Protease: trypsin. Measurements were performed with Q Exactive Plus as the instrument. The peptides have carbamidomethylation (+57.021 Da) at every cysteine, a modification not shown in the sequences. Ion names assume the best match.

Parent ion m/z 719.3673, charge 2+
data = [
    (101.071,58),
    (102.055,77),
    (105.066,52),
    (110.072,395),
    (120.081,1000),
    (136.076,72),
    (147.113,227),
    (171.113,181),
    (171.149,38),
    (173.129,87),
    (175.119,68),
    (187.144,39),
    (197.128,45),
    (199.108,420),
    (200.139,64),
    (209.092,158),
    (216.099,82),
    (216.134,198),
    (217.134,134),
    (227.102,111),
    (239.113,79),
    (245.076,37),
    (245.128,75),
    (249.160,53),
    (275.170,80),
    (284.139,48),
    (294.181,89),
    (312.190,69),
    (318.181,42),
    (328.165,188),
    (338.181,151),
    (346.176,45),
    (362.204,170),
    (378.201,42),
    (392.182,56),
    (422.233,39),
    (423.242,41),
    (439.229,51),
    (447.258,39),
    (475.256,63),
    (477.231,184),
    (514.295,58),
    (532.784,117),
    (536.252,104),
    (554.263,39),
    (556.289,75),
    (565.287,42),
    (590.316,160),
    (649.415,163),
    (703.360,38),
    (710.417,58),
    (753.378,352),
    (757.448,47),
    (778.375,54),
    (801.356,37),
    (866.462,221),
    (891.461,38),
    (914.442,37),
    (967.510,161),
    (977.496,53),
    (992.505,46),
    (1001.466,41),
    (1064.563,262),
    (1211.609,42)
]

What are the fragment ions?
y1 +K = 147.11, y2 +Q = 275.17, y3 +S = 362.20, y4 +D = 477.23, y5 +I = 590.32, y6 +Y = 753.38, y7 +I = 866.46, y8 +T = 967.51, y9 +P = 1064.56, y9^2+ = 532.78, b2 +EP = 227.10, y8-18^2+ = 475.26, b2-18 = 209.09, b5-18 = 554.26, a1 = 102.06, a2 = 199.11, a3 = 346.18, int(SQ) = 216.10, int(PF-28) = 217.13, int(PF) = 245.13, int(PTI-18) = 294.18, int(PTI) = 312.19, int(TIY) = 378.20, int(YID) = 392.18, Imm-Q = 101.07, Imm-F = 120.08, Imm-Y = 136.08

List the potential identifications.
EPFPTIYIDSQK 0.99

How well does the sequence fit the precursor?
Theoretical m/z 719.3666; mass error +0.9 ppm.

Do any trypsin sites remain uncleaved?
Zero.

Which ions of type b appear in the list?
b2.

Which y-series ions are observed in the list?
y1, y2, y3, y4, y5, y6, y7, y8 and y9.